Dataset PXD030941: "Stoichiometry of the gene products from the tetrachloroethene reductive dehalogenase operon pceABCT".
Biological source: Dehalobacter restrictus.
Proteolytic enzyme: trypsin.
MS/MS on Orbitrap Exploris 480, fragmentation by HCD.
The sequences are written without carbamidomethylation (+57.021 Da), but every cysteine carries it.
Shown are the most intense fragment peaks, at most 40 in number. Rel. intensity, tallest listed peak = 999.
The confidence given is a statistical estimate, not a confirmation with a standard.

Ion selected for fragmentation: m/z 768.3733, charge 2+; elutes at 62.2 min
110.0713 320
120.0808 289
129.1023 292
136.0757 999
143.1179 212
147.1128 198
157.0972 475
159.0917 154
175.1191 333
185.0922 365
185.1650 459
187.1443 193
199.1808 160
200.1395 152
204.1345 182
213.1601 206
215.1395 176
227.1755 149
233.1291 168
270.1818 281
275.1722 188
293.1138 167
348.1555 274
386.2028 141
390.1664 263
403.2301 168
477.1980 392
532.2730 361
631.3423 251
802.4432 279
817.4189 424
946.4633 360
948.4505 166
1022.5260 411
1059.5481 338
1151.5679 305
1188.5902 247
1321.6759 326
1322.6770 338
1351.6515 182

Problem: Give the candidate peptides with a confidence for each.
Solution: SPYELEWVEQAGK - 0.99

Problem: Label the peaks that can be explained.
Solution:
m/z 129.10: y1-H2O
m/z 136.08: immonium Y
m/z 147.11: y1
m/z 157.10: a2
m/z 159.09: immonium W
m/z 185.09: b2
m/z 204.13: y2
m/z 275.17: y3
m/z 293.11: int YE
m/z 348.16: b3
m/z 386.20: y4-NH3
m/z 390.17: int PYE
m/z 403.23: y4
m/z 477.20: b4
m/z 532.27: y5
m/z 631.34: y6
m/z 817.42: y7
m/z 946.46: y8
m/z 1059.55: y9
m/z 1188.59: y10
m/z 1351.65: y11
Looks chimeric with: IVGLEGYGIQVTER, 2+, precursor 767.42. Ions: y1 175.12, b2 213.16, b3 270.18, y7 802.44, y9 1022.53, y10 1151.57, y12 1321.68